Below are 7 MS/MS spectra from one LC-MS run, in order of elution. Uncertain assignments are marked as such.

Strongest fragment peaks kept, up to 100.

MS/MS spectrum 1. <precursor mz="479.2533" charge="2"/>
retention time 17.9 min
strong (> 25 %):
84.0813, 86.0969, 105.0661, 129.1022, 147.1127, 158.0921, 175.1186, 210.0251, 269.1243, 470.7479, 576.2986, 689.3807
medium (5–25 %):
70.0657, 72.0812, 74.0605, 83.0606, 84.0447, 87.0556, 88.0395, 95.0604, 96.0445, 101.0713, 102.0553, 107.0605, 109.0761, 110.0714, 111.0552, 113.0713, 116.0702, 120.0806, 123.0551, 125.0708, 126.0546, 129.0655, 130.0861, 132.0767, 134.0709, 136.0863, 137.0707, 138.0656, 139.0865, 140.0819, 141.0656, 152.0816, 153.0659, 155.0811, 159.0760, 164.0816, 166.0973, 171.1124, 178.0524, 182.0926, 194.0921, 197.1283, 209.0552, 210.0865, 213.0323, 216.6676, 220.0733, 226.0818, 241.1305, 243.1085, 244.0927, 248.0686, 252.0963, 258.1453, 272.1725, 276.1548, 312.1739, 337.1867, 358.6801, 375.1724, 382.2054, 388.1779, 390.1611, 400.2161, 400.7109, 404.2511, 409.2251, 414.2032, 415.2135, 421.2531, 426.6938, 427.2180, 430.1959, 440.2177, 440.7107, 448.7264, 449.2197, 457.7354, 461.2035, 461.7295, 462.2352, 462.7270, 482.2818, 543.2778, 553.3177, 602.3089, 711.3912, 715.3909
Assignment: [Delta:H(2)C(2)]-NQIGDKEK
Confidence in the match: strong
Error: -0.7 ppm
Residues whose order the peaks leave open: G4-D5
Fragment annotation: 147.1127 = y1 | 276.1548 = y2 | 404.2511 = y3 | 576.2986 = y5 | 689.3807 = y6 | 409.2251 = y7^2 | 141.0656 = b1 | 269.1243 = b2 | 382.2054 = b3 | 129.1022 = y1-H2O | 130.0861 = y1-NH3 | 258.1453 = y2-H2O | 400.2161 = y7-H2O^2 | 400.7109 = y7-NH3^2 | 252.0963 = b2-NH3 | 113.0713 = a1 | 241.1305 = a2 | 430.1959 = int GDKE | 84.0447 = immonium E-H2O | 84.0813 = immonium K-NH3 | 86.0969 = immonium L/I | 87.0556 = immonium N | 88.0395 = immonium D | 101.0713 = immonium Q | 102.0553 = immonium E

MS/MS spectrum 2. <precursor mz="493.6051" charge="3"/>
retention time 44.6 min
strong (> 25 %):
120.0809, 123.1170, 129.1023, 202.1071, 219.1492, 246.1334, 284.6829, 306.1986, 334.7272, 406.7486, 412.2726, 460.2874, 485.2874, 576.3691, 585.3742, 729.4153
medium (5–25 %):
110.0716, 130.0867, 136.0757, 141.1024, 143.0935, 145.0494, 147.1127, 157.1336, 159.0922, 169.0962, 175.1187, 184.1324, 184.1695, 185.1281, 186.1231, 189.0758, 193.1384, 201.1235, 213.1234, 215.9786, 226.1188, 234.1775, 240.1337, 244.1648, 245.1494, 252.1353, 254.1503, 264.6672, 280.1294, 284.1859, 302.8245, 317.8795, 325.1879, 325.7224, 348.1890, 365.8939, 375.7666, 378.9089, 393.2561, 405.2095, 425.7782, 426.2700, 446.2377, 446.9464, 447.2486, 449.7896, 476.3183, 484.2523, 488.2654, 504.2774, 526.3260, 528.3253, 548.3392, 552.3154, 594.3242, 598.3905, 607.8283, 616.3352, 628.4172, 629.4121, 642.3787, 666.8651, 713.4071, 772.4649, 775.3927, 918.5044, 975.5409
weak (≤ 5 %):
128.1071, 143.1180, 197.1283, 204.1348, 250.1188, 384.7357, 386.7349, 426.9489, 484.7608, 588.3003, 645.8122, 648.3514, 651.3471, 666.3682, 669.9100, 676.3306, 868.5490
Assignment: not identified

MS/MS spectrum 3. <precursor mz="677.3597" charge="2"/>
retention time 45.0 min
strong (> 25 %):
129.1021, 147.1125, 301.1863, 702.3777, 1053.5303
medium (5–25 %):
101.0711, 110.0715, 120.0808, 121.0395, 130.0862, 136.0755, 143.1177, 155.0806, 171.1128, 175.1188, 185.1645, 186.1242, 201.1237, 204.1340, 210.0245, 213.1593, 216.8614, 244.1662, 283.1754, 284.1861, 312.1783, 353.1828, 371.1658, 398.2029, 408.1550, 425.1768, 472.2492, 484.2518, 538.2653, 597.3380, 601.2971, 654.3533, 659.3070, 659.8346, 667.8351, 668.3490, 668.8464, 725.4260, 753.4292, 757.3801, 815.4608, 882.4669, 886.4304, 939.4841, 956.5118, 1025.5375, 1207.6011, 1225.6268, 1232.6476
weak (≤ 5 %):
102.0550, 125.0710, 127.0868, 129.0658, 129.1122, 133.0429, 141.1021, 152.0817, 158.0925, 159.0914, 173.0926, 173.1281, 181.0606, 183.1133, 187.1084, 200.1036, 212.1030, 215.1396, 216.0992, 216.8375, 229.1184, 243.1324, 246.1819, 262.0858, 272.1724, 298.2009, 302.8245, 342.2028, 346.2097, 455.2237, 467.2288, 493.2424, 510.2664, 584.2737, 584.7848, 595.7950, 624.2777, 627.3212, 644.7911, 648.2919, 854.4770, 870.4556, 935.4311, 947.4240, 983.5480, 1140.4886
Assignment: [Acetyl]-RGDIIGVEGNPGK
Confidence in the match: moderate
Fragment annotation: 147.1125 = y1 | 204.1340 = y2 | 301.1863 = y3 | 472.2492 = y5 | 601.2971 = y6 | 757.3801 = y8 | 870.4556 = y9 | 983.5480 = y10 | 371.1658 = b3 | 484.2518 = b4 | 597.3380 = b5 | 654.3533 = b6 | 753.4292 = b7 | 882.4669 = b8 | 939.4841 = b9 | 1053.5303 = b10 | 1207.6011 = b12 | 129.1021 = y1-H2O | 130.0862 = y1-NH3 | 186.1242 = y2-H2O | 187.1084 = y2-NH3 | 283.1754 = y3-H2O | 398.2029 = y4-NH3 | 455.2237 = y5-NH3 | 584.2737 = y6-NH3 | 467.2288 = b4-NH3 | 595.7950 = b12-NH3^2 | 725.4260 = a7 | 854.4770 = a8 | 1025.5375 = a10 | 668.3490 = precursor-H2O^2 | 668.8464 = precursor-NH3^2 | 127.0868 = int PG-CO | 143.1177 = int IG-CO | 155.0806 = int PG | 171.1128 = int IG | 201.1237 = int DI-CO | 212.1030 = int NP | 229.1184 = int DI | 342.2028 = int DII | 102.0550 = immonium E | 129.1122 = immonium R

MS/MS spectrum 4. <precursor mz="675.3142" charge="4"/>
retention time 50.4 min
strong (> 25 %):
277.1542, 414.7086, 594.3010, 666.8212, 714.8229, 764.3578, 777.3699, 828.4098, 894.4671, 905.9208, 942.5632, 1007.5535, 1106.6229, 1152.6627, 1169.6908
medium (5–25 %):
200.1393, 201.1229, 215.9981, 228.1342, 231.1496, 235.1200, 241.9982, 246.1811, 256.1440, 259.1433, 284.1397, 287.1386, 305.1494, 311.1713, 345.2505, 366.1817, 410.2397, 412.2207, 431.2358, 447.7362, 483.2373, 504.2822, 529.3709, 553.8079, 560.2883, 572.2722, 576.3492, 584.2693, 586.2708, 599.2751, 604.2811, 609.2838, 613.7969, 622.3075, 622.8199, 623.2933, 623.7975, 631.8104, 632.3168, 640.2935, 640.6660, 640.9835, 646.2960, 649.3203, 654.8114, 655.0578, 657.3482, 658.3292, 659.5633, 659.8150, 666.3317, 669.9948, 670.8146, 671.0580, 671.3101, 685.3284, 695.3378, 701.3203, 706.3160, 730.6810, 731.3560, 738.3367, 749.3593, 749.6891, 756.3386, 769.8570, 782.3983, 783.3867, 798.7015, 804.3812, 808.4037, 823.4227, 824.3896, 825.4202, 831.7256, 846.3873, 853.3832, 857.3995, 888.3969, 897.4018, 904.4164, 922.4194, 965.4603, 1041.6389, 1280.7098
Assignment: [Acetyl]-VYM[Oxidation]GHGGKPWVSDFNHPHYQAGR
Confidence in the match: moderate
Fragment annotation: 431.2358 = y4 | 594.3010 = y5 | 731.3560 = y6 | 366.1817 = y6^2 | 828.4098 = y7 | 414.7086 = y7^2 | 965.4603 = y8 | 483.2373 = y8^2 | 613.7969 = y10^2 | 671.3101 = y11^2 | 714.8229 = y12^2 | 764.3578 = y13^2 | 857.3995 = y14^2 | 905.9208 = y15^2 | 604.2811 = y15^3 | 730.6810 = y19^3 | 749.6891 = y20^3 | 798.7015 = y21^3 | 599.2751 = y21^4 | 305.1494 = b2 | 888.3969 = b8 | 586.2708 = b10^2 | 706.3160 = y12-NH3^2 | 897.4018 = y15-NH3^2 | 287.1386 = b2-H2O | 277.1542 = a2 | 670.8146 = precursor-H2O^4 | 671.0580 = precursor-NH3^4

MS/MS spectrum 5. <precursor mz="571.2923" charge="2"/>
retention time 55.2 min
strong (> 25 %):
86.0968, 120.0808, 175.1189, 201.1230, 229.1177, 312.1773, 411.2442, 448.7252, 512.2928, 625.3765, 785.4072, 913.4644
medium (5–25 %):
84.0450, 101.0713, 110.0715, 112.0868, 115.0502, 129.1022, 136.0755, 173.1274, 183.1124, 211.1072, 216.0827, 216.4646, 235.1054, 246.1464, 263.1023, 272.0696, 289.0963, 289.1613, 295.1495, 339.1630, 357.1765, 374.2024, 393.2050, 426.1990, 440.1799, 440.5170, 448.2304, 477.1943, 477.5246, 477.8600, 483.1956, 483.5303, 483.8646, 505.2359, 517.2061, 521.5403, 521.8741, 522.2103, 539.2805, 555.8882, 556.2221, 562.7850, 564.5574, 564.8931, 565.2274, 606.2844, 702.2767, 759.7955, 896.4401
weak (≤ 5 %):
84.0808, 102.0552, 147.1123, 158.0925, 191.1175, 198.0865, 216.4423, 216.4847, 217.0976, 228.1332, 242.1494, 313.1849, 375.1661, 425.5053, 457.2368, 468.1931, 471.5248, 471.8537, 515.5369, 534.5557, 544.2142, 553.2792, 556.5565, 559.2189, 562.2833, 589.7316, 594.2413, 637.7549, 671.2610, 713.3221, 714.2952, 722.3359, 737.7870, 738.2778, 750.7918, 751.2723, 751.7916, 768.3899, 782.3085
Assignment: [Formyl]-SIQC[Carbamidomethyl]LTVHR
Confidence in the match: strong
Next best: S[Formyl]IQC[Carbamidomethyl]LTVHR (very weak)
Error: -0.8 ppm
Residues whose order the peaks leave open: S1-I2
Fragment annotation, taking the likeliest candidate: 175.1189 = y1 | 312.1773 = y2 | 411.2442 = y3 | 512.2928 = y4 | 625.3765 = y5 | 785.4072 = y6 | 393.2050 = y6^2 | 913.4644 = y7 | 457.2368 = y7^2 | 229.1177 = b2 | 357.1765 = b3 | 517.2061 = b4 | 158.0925 = y1-NH3 | 295.1495 = y2-NH3 | 896.4401 = y7-NH3 | 448.2304 = y7-H2O^2 | 448.7252 = y7-NH3^2 | 211.1072 = b2-H2O | 339.1630 = b3-H2O | 713.3221 = b6-H2O | 201.1230 = a2 | 562.2833 = precursor-H2O^2 | 242.1494 = int IQ | 289.0963 = int QC[Carbamidomethyl] | 375.1661 = int C[Carbamidomethyl]LT | 84.0450 = immonium Q-NH3 | 86.0968 = immonium L/I | 101.0713 = immonium Q | 110.0715 = immonium H | 112.0868 = immonium R-NH3

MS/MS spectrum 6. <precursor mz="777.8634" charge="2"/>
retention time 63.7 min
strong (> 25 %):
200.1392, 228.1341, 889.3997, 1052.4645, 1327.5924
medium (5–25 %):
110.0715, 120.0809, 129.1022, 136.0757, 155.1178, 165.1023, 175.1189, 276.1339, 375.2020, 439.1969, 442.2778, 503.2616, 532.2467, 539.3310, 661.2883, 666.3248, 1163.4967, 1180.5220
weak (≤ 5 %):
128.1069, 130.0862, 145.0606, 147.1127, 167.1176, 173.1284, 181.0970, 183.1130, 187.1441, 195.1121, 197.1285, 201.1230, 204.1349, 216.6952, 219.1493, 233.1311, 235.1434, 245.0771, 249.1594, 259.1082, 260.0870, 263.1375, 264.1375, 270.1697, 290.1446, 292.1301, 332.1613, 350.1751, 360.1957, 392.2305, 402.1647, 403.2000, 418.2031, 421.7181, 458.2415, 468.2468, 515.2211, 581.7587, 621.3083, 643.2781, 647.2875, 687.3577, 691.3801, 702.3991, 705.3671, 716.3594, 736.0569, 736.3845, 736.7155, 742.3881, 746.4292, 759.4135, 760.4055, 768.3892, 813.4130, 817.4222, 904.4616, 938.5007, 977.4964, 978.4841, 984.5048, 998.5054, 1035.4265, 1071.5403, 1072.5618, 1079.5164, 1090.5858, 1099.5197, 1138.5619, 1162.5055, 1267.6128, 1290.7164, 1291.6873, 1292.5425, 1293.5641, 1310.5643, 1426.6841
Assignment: [Carbamidomethyl]-AVFQYIDENQDR
Confidence in the match: moderate
Fragment annotation: 175.1189 = y1 | 290.1446 = y2 | 418.2031 = y3 | 532.2467 = y4 | 661.2883 = y5 | 889.3997 = y7 | 1052.4645 = y8 | 1180.5220 = y9 | 1327.5924 = y10 | 228.1341 = b2 | 375.2020 = b3 | 503.2616 = b4 | 666.3248 = b5 | 515.2211 = y4-NH3 | 643.2781 = y5-H2O | 1162.5055 = y9-H2O | 1163.4967 = y9-NH3 | 581.7587 = y9-H2O^2 | 1310.5643 = y10-NH3 | 200.1392 = a2 | 245.0771 = int DE | 276.1339 = int FQ | 292.1301 = int QY | 439.1969 = int FQY | 120.0809 = immonium F | 136.0757 = immonium Y

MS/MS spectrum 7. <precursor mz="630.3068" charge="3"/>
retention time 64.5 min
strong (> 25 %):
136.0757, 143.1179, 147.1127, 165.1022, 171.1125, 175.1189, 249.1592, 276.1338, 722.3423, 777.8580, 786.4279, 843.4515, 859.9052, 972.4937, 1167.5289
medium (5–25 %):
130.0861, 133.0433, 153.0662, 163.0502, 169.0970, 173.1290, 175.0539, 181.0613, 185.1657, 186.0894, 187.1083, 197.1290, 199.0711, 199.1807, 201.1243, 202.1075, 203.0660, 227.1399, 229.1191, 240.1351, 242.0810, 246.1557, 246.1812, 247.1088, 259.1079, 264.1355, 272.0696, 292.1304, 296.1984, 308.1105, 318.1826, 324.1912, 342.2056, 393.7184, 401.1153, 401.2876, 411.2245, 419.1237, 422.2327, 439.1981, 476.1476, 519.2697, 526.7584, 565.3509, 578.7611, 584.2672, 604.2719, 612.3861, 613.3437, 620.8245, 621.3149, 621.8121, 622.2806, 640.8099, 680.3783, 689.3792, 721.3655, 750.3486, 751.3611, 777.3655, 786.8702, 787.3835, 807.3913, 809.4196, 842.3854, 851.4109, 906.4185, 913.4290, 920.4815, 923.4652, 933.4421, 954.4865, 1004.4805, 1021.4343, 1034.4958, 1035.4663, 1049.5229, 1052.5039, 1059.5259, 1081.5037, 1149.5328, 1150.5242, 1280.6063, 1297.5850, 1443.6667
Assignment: AVFQYIDENQ[Deamidated]DRYVK
Confidence in the match: moderate
Next best: AVFQYIDEN[Deamidated]QDRYVK (very weak)
Fragment annotation, taking the likeliest candidate: 147.1127 = y1 | 246.1812 = y2 | 565.3509 = y4 | 680.3783 = y5 | 809.4196 = y6 | 923.4652 = y7 | 1052.5039 = y8 | 526.7584 = y8^2 | 1167.5289 = y9 | 584.2672 = y9^2 | 1280.6063 = y10 | 640.8099 = y10^2 | 1443.6667 = y11 | 722.3423 = y11^2 | 859.9052 = y13^2 | 171.1125 = b2 | 318.1826 = b3 | 130.0861 = y1-NH3 | 906.4185 = y7-NH3 | 1034.4958 = y8-H2O | 1035.4663 = y8-NH3 | 1149.5328 = y9-H2O | 777.3655 = y12-H2O^2 | 777.8580 = y12-NH3^2 | 143.1179 = a2 | 201.1243 = int ID-CO | 229.1191 = int ID | 264.1355 = int QY-CO | 276.1338 = int FQ | 292.1304 = int QY | 439.1981 = int FQY | 136.0757 = immonium Y

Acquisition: organism=Mus musculus. Conditions of this sample: strain: C57BL/6; material: jejunum enterocytes. Protease for the digest: trypsin. Fragmentation = HCD.